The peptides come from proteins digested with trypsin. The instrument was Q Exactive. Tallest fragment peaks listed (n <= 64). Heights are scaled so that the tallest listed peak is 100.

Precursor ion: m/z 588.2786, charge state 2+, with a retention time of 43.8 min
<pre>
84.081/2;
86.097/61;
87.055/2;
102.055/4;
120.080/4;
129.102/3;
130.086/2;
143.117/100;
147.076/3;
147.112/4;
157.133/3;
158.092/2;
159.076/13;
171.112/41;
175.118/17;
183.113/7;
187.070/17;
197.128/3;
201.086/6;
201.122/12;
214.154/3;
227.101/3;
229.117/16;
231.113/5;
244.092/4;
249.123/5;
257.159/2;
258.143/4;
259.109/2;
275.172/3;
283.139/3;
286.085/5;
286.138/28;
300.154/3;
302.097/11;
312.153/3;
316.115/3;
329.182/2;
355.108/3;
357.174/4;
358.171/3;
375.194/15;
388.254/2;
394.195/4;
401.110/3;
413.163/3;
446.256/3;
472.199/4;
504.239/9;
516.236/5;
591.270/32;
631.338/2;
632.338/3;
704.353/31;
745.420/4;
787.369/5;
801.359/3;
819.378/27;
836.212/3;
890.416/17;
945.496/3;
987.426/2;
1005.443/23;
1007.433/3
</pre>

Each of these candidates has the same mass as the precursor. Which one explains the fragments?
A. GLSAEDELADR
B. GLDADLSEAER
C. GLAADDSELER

GLDADLSEAER (B). Matched b and y fragment ions: 5 for A, 13 for B and 3 for C.

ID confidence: 0.99
Fragment ions:
immonium L/I 86.097
immonium E 102.055
a(2) 143.117
y(1)-17 158.092
int. DA-28 159.076
b(2) 171.112
y(1) 175.118
int. LS-18 183.113
int. DA 187.070
int. EA 201.086
int. LS 201.122
int. LD 229.117
a(3) 258.143
b(3) 286.138
int. LDA 300.154
int. DAD 302.097
a(4) 329.182
b(4) 357.174
y(3)-17 358.171
y(3) 375.194
b(5) 472.199
y(4) 504.239
y(5) 591.270
y(6) 704.353
b(8) 801.359
y(7) 819.378
y(8) 890.416
y(9)-18 987.426
y(9) 1005.443